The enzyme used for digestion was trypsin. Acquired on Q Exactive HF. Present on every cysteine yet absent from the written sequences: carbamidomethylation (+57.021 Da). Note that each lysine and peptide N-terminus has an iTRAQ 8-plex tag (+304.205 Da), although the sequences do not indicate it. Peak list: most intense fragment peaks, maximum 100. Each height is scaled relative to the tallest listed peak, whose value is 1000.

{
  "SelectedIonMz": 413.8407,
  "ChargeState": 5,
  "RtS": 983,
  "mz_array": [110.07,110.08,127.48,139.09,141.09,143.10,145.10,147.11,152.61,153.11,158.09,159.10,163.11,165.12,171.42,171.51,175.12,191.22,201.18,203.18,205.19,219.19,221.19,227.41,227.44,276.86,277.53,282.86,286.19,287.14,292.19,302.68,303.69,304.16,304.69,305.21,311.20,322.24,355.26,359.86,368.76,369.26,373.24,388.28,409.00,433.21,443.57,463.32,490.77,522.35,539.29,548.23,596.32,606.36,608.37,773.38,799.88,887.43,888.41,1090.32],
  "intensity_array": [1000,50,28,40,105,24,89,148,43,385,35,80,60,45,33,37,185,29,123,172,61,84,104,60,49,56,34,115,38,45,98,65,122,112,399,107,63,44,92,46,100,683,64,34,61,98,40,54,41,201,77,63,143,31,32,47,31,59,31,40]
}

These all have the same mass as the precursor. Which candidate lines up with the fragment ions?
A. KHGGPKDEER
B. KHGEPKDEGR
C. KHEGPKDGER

Answer A: KHGGPKDEER. b and y ions matched: 12 for A, 6 for B and 6 for C.

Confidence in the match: firm, 99%
Assignments: 110.07 [immonium H] | 158.09 [y1-NH3] | 175.12 [y1] | 287.14 [y2-NH3] | 292.19 [b2(3+)] | 304.16 [y2] | 311.20 [b3(3+)] | 359.86 [y6(3+)] | 369.26 [b1(2+)] | 433.21 [y3] | 443.57 [y9(3+)] | 490.77 [y5(2+)] | 539.29 [y6(2+)] | 548.23 [y4] | 596.32 [y8(2+)]